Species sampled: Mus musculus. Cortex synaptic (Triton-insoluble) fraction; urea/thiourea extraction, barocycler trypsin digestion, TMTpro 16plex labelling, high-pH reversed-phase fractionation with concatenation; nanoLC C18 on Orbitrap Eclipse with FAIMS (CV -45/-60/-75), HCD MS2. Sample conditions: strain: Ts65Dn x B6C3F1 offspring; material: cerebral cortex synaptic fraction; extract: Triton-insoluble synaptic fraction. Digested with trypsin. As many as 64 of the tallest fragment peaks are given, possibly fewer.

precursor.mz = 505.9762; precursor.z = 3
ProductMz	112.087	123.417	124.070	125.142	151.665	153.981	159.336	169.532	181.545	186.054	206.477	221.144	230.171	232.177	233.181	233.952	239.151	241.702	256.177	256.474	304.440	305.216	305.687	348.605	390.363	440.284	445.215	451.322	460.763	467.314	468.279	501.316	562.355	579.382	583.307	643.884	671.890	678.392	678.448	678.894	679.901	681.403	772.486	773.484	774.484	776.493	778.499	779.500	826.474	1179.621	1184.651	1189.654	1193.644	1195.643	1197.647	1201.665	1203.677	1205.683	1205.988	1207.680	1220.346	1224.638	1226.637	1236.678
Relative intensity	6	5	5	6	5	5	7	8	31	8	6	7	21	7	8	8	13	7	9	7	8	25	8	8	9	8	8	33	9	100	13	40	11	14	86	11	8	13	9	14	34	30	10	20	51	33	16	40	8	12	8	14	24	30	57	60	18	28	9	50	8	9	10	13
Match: [TMTpro]-YDVRVQK[TMTpro]
Estimated probability: 0.95
Chemical formula: C56[13C]14H116N14[15N]4O18; Calculated mass: 1514.9066 Da; Precursor error: +0.1 ppm; Matched intensity: 26%; Backbone bonds with an ion: 5 of 6; Protein match: Synapsin-1 (Syn1, O88935); Taxon: Mus musculus; Order taken from the database: V3-R4
Peak assignments: 451.32 y1; 579.38 y2; 678.45 y3; 467.31 y5(2+); 468.28 b1; 583.31 b2; 562.36 y2-17; 460.76 b5-17(2+); 440.28 a1; 112.09 immonium R-17; 305.22 tag ion